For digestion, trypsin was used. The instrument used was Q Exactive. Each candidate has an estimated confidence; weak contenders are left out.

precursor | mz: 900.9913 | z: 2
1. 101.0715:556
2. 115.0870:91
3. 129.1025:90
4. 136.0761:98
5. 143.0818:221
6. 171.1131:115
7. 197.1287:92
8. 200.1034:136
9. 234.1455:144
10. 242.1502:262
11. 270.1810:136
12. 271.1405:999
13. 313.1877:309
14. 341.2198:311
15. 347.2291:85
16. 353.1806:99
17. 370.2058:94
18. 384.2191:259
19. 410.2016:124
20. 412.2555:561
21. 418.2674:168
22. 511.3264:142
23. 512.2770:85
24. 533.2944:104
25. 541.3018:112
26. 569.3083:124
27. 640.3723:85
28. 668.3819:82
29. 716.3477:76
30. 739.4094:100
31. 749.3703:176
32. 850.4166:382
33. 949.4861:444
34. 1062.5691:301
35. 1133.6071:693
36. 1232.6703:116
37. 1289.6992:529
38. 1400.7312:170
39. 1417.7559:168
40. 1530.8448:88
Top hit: AAQLQGVAIVTSEDALSK [almost certain, 99%]
Modified residues: none
Theoretical neutral mass: 1799.9629 Da
Precursor error: +2.9 ppm
Bond coverage: 14 of 17
Precursor neutral mass: 1799.968 Da
Fragment ions: 271.1405 b3, 1133.6071 y11, 101.0715 imm. Q, 1289.6992 y13, 949.4861 y9, 850.4166 y8, 341.2198 int(GVAI), 313.1877 int(AQL), 1062.5691 y10, 242.1502 int(QL), 143.0818 b2, 749.3703 y7, 1400.7312 y14-17, 418.2674 y4, 1417.7559 y14, 234.1455 y2, 200.1034 int(AQ), 569.3083 b6, 1232.6703 y12, 171.1131 int(VA), 533.2944 y5, 739.4094 b8, 115.0870 a2, 129.1025 y1-18, 1530.8448 y15, 347.2291 y3